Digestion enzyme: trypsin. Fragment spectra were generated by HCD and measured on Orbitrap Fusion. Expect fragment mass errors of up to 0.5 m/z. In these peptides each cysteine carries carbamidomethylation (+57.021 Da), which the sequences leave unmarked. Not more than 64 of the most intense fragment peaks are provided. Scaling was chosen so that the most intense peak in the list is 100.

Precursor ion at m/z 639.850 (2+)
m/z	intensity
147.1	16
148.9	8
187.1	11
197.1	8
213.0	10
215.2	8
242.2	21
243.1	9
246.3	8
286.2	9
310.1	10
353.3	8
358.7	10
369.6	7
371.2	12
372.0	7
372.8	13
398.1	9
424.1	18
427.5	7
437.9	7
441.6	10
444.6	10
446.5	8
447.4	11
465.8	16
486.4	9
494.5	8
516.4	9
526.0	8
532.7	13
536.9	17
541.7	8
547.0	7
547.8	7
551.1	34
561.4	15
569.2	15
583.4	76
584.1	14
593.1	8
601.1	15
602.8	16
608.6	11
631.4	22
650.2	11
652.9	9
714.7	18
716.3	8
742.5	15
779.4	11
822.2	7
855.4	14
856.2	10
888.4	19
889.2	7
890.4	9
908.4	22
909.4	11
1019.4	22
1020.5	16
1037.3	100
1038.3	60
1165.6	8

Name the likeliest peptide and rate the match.
LKEEELLNYK [0.99]

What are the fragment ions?
mz,ion
147.1,y1
242.2,b2
310.1,y2
353.3,b3-H2O
371.2,b3
424.1,y3
583.4,y9 2+
650.2,y5
742.5,b6
779.4,y6
855.4,b7
890.4,y7-H2O
908.4,y7
909.4,y7 M+1
1019.4,y8-H2O
1020.5,y8-H2O M+1
1037.3,y8
1038.3,y8 M+1
1165.6,y9

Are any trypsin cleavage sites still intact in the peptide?
The number of missed sites is 1: after K2.

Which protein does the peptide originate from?
Endonuclease GajA/Old nuclease/RecF-like AAA domain-containing protein (HMPREF0389_01439, D6GTK1), residues 374 to 383.

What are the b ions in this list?
b2, b3, b6 and b7.